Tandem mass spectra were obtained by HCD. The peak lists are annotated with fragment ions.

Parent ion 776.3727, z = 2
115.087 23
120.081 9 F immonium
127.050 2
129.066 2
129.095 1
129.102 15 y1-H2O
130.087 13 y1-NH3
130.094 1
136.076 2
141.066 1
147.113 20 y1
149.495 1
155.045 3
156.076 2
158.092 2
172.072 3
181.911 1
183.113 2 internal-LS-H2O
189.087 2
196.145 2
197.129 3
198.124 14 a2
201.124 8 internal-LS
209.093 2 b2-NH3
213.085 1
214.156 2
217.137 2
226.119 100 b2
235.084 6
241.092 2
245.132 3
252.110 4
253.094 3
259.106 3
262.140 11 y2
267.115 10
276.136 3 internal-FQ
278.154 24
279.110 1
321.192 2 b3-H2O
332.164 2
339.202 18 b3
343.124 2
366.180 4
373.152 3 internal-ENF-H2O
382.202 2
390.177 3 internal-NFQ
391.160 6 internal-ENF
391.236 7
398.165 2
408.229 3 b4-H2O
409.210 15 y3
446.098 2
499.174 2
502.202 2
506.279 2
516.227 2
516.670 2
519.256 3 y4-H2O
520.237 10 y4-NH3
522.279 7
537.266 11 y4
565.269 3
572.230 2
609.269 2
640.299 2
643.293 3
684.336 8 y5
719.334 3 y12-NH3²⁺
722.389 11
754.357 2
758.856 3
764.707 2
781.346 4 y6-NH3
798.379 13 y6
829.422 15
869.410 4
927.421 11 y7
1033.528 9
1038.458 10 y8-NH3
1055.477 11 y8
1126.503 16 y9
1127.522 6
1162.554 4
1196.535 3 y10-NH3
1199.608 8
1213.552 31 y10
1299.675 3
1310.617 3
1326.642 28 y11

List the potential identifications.
PQLSAQENFQFDK, 0.99

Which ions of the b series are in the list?
b2 and b3.

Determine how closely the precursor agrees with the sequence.
The theoretical m/z is 776.3755, which gives an error of -3.7 ppm.

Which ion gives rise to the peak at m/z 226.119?
The identity of the m/z 226.119 peak is b2: the first 2 residues (PQ), charge 1+.